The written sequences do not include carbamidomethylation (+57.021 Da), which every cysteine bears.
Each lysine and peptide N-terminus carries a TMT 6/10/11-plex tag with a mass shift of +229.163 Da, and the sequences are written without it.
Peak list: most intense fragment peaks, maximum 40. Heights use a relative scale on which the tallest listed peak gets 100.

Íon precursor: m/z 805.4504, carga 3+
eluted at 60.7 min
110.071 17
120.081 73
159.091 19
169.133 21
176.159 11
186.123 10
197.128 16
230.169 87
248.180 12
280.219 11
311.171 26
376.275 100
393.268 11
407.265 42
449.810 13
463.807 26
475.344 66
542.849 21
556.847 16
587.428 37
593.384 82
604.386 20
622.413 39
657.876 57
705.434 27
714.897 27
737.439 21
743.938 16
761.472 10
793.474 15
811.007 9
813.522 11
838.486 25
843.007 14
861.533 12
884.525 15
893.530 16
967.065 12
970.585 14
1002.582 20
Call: KPELWSDNFTDFVK at M+1 [probable]
Modifications: only the fixed ones
Matched intensity: 59%
Bond coverage: 11 of 13
Annotated peaks:
110.071 17 (?)
120.081 73 (imm(F))
159.091 19 (imm(W))
169.133 21 (?)
176.159 11 (?)
186.123 10 (?)
197.128 16 (?)
230.169 87 (cleaved tag)
248.180 12 (?)
280.219 11 (?)
311.171 26 (?)
376.275 100 (y1)
393.268 11 (?)
407.265 42 (b3++)
449.810 13 (?)
463.807 26 (b4++)
475.344 66 (y2)
542.849 21 (?)
556.847 16 (b5++)
587.428 37 (b1)
593.384 82 (?)
604.386 20 (?)
622.413 39 (y3)
657.876 57 (b7++)
705.434 27 (?)
714.897 27 (b8++)
737.439 21 (y4)
743.938 16 (?)
761.472 10 (?)
793.474 15 (?)
811.007 9 (?)
813.522 11 (b3)
838.486 25 (y5)
843.007 14 (?)
861.533 12 (?)
884.525 15 (?)
893.530 16 (?)
967.065 12 (?)
970.585 14 (?)
1002.582 20 (?)

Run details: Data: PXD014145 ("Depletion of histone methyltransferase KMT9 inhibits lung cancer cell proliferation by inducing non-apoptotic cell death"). Sample source (organism): Homo sapiens. Experimental condition: strain: A549; material: cells; time: 3 days after transfection; medium: DMEM with 10% fetal calf serum; mixed conditions: siControl and siKMT9alpha knock-down, 4 replicates each. Digest: trypsin. The measurements used Q Exactive as the mass spectrometer and HCD for fragmentation.